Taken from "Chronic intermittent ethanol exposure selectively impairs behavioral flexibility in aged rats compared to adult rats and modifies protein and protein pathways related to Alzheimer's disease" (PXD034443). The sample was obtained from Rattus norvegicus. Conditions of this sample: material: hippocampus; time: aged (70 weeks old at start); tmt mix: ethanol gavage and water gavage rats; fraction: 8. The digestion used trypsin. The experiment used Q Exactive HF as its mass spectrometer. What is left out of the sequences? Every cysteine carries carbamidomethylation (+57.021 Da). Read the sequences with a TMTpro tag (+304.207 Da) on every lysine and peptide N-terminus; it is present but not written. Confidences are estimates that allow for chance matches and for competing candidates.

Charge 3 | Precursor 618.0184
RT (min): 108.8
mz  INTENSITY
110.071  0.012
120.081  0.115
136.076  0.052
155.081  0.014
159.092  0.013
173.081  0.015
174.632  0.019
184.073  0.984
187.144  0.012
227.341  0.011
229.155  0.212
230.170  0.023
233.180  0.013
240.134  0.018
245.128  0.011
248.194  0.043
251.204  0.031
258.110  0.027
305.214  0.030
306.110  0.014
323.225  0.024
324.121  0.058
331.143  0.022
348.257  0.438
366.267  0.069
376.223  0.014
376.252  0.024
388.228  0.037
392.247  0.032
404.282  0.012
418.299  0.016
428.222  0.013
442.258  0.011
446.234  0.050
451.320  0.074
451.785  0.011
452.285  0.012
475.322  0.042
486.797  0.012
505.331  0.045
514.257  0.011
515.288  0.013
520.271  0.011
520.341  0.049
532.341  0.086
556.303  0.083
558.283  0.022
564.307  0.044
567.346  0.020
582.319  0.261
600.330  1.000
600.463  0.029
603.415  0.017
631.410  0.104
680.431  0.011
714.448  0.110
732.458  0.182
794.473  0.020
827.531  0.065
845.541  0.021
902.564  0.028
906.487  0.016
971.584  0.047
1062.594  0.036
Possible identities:
  AVGVTIGCILGMFPL (very high, 99%)
PTMs: only the fixed ones; Monoisotopic mass: 1851.0323 Da; Share of listed intensity explained: 31%; Cleavages seen: 10 of 14; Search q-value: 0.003; Organism: Rattus norvegicus; Neutral mass: 1851.033 Da
Annotation: 120.081: imm. F; 229.155: y2; 305.214: cleaved tag; 331.143: int(IGC); 348.257: a1; 376.223: y3; 376.252: b1; 475.322: b2; 532.341: b3; 603.415: a4; 631.410: b4; 714.448: b5-H2O; 732.458: b5; 827.531: b6-H2O; 845.541: b6; 902.564: b7; 1062.594: b8